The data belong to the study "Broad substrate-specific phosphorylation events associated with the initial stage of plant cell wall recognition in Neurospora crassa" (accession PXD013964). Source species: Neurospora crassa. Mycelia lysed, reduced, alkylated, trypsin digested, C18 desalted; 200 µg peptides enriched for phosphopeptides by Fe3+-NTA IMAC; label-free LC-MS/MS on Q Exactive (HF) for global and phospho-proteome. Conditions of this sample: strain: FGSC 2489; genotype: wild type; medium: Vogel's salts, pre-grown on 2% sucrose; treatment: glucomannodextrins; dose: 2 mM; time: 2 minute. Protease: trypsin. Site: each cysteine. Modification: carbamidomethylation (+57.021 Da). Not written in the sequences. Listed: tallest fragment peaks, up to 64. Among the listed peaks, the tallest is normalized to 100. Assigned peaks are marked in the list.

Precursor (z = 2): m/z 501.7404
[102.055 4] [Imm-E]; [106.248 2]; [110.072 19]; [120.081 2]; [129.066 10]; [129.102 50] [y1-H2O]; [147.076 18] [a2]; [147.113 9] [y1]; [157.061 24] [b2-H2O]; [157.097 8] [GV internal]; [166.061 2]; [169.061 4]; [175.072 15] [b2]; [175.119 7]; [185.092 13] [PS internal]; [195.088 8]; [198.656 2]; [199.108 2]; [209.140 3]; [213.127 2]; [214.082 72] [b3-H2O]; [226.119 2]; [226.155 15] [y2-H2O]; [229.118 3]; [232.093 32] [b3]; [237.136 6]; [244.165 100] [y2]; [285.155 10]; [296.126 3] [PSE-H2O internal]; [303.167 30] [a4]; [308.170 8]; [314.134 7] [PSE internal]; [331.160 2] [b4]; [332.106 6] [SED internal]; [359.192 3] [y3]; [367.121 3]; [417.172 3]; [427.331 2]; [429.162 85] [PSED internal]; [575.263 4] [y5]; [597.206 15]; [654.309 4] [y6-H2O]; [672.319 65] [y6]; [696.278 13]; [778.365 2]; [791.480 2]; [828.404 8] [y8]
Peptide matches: {"SSGVPSEDPK": "high, 99%"}
Mods: none
Formula: C41H67N11O18
Bonds covered: 7 of 9
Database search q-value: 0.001
Protein match: ATP synthase subunit 4, mitochondrial (atp-3, Q7SE71)
Protein's organism: Neurospora crassa
Precursor neutral mass: 1001.466 Da
Specificity: one end was not made by the enzyme
Order not shown by the fragments: S6-E7